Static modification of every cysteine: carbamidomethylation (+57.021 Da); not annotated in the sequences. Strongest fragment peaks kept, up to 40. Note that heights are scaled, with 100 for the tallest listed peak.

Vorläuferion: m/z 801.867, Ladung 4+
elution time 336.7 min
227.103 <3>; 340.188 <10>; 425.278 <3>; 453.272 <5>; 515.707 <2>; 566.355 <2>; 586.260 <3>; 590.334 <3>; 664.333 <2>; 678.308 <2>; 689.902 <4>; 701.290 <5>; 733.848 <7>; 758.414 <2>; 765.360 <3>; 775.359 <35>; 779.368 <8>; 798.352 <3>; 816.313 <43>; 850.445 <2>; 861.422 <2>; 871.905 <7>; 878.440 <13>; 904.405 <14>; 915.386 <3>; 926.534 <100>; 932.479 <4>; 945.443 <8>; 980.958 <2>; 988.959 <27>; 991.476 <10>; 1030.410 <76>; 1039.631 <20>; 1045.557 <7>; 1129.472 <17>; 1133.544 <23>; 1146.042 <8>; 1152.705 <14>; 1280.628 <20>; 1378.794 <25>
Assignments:
  678.308 y(6)
  775.359 y(7)
  904.405 y(8)
  1133.544 y(10)
  1280.628 y(11)
  733.848 y(12)(2+)
  871.905 y(14)(2+)
  945.443 y(15)(2+)
  988.959 y(16)(2+)
  586.260 b(6)
  701.290 b(7)
  816.313 b(8)
  915.386 b(9)
  1030.410 b(10)
  515.707 b(10)(2+)
  1129.472 b(11)
  227.103 int. EP
Leading candidate: RAGDADDDVDVVSFFEWFTKEPSEEASR 99%
Monoisotopic mass: 3203.4320 Da; Matched intensity: 54%; Bond coverage: 15 of 27; Protein: Nucleosome assembly domain-containing protein (BN1205_082390, B9PTY1); Protein positions: 193-220; Taxon: Toxoplasma gondii; Residues whose order the peaks leave open: R1-D6, F15-E16, T19-K20, S23-R28

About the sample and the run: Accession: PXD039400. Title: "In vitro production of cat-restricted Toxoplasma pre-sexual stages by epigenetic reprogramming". Species listed for the study: Homo sapiens and Toxoplasma gondii RH. Sample conditions: strain: RH AP2XII-1 mAID / AP2XI-2 mAID; material: infected human foreskin fibroblast cells; genotype: AP2XII-1 and AP2XI-2 conditional double knockdown (auxin-inducible degron); treatment: indole-3-acetic acid (AP2 depletion); time: 48 h; medium: DMEM with 10% fetal bovine serum. Proteins were digested with trypsin. The experiment used Q Exactive HF as its mass spectrometer.